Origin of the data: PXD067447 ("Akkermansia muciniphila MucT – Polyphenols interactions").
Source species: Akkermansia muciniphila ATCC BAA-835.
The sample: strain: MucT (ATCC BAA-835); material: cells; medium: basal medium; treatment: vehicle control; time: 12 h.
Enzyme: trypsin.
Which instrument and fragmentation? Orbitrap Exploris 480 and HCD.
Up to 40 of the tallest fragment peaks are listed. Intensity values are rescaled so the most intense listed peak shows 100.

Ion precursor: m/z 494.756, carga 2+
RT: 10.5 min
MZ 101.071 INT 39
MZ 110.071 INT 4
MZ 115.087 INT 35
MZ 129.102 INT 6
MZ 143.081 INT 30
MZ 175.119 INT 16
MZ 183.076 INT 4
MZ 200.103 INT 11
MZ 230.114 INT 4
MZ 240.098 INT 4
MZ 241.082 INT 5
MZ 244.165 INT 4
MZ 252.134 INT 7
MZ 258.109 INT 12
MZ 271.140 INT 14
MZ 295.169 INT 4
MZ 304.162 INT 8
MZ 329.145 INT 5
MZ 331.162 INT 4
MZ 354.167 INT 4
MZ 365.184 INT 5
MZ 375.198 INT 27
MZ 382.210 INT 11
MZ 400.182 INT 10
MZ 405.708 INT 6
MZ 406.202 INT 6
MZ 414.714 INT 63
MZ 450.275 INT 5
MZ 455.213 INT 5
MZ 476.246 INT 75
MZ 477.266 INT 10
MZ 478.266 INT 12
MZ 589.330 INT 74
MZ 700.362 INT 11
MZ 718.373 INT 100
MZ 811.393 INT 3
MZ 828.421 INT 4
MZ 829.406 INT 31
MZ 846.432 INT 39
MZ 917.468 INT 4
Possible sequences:
- AAQELTAER [0.99]
Mods: none; Elemental formula: C40H69N13O16; Theoretical neutral mass: 987.4985 Da; Cleavages seen: 8 of 8; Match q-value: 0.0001; Source protein: Peptidase M60 domain-containing protein (Amuc_1514, B2ULE8); Position in protein: 57-65; Protein's organism: Akkermansia muciniphila; Precursor neutral mass: 987.497 Da
Annotated peaks:
mz,ion
175.12,y_1
304.16,y_2
375.20,y_3
476.25,y_4
589.33,y_5
295.17,y_5++
718.37,y_6
846.43,y_7
917.47,y_8
143.08,b_2
271.14,b_3
400.18,b_4
230.11,y_4-NH3++
700.36,y_6-H2O
828.42,y_7-H2O
829.41,y_7-NH3
414.71,y_7-H2O++
115.09,a_2
200.10,AQ internal
240.10,QE-H2O internal
258.11,QE internal
329.15,AQE internal
101.07,immonium Q